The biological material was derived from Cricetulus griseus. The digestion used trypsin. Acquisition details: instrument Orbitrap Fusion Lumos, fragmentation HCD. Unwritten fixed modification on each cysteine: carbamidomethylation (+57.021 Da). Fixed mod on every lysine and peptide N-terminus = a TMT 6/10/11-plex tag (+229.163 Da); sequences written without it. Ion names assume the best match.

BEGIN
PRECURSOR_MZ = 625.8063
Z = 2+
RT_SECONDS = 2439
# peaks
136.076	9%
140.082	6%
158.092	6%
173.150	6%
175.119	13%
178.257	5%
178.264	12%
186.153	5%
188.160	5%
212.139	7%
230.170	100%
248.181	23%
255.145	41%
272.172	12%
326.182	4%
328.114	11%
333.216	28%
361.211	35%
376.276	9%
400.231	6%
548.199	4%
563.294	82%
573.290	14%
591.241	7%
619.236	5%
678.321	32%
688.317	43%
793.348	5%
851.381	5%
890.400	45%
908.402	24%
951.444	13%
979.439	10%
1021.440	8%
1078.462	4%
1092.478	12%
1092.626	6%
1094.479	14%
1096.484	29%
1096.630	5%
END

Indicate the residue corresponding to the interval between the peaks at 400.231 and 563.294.
That is a gap of 163.063, so it matches tyrosine (Y) (residue mass 163.063).

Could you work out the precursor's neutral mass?
Multiplying (m/z − 1.00728) by 2 gives a neutral mass of 1249.598 Da.

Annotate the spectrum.
175.119 (y1) | 272.172 (y2) | 400.231 (y4) | 563.294 (y5) | 678.321 (y6) | 793.348 (y7) | 890.400 (y8) | 361.211 (b1) | 573.290 (b3) | 688.317 (b4) | 851.381 (b5) | 908.402 (b6) | 979.439 (b7) | 158.092 (y1-NH3) | 255.145 (y2-NH3) | 326.182 (y3-NH3) | 333.216 (a1) | 951.444 (a7) | 328.114 (internal-PDD) | 548.199 (internal-PDDYG) | 619.236 (internal-PDDYGA) | 136.076 (immonium Y) | 230.170 (tag ion)

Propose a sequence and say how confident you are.
MPDDYGAPR
Probability correct: 99%
Lower-ranked matches: none found

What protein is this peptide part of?
rRNA-processing protein FCF1 homolog (Fcf1, A0A8C2MDU6), residues 189 to 197.